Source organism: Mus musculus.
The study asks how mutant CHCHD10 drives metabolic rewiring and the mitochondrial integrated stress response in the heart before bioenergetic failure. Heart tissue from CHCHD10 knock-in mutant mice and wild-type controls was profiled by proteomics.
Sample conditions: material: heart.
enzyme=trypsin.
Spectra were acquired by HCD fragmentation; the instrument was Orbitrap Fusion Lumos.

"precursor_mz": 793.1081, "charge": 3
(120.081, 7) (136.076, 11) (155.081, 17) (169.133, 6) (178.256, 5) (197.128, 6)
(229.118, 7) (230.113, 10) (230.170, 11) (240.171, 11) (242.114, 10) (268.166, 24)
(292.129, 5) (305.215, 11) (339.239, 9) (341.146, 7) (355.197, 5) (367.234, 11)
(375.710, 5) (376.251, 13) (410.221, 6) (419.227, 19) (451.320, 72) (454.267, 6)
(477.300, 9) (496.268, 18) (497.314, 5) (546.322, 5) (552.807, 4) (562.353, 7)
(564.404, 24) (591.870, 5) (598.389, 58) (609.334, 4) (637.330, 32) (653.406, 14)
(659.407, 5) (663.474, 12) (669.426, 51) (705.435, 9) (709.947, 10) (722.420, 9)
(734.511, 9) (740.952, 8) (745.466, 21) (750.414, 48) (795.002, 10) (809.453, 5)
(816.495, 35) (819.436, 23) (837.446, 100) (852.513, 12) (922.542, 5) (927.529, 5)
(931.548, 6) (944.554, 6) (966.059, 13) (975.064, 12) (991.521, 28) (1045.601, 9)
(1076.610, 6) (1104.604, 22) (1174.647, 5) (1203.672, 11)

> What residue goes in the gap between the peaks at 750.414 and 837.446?
The separation is 87.032, consistent with serine (S) at residue mass 87.032.

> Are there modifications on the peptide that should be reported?
Yes, this peptide carries a TMTpro tag on the N-terminus, carbamidomethylation on C3 and a TMTpro tag on K16.

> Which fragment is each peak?
837.446,b5
451.320,y1
598.389,y2
669.426,y3
750.414,b4
816.495,y4
637.330,b3
991.521,b7
268.166,int PGL
819.436,b5-H2O
1104.604,b8
155.081,int PG
376.251,b1
1203.672,b9
305.215,cleaved tag
367.234,int PGLV
230.113,int TQ
242.114,int SPG
722.420,a4
477.300,b2
1045.601,y6
229.118,int VE
120.081,imm. F
944.554,y5
1076.610,a8
1174.647,y7
355.197,int ISPG
809.453,a5
927.529,y5-NH3
609.334,a3

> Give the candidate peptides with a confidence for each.
(tmtpro)-ATC(cam)ISPGLVETQFAFK(tmtpro)
Estimated confidence: 99%
Competing matches: none close

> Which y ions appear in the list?
y1, y2, y3, y4, y5, y6 and y7.